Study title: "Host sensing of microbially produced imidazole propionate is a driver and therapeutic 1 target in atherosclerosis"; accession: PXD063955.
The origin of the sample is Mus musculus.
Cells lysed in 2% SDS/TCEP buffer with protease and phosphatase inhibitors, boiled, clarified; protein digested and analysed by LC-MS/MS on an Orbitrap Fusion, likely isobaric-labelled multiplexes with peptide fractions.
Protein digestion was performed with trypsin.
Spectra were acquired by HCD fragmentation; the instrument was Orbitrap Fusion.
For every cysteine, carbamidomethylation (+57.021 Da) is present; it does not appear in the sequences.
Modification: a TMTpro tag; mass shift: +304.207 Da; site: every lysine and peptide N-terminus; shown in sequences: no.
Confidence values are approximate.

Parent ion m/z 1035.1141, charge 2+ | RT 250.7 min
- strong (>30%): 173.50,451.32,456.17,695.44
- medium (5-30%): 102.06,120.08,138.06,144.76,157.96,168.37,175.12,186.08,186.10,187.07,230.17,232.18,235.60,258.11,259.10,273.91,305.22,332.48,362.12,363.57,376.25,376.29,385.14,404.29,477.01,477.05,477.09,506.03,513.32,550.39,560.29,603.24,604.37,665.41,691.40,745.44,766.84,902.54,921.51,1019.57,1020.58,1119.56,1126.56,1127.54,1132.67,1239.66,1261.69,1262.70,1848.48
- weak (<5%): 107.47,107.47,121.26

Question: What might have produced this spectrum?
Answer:
- VAESTQVLELPFK (high)

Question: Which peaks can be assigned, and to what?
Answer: 451.32 [y1]; 695.44 [y3]; 305.22 [intact tag]; 404.29 [b1]; 691.40 [b4]; 604.37 [b3]; 376.29 [a1]; 120.08 [immonium F]; 1019.57 [b7]; 1132.67 [b8]; 1261.69 [b9]; 102.06 [immonium E]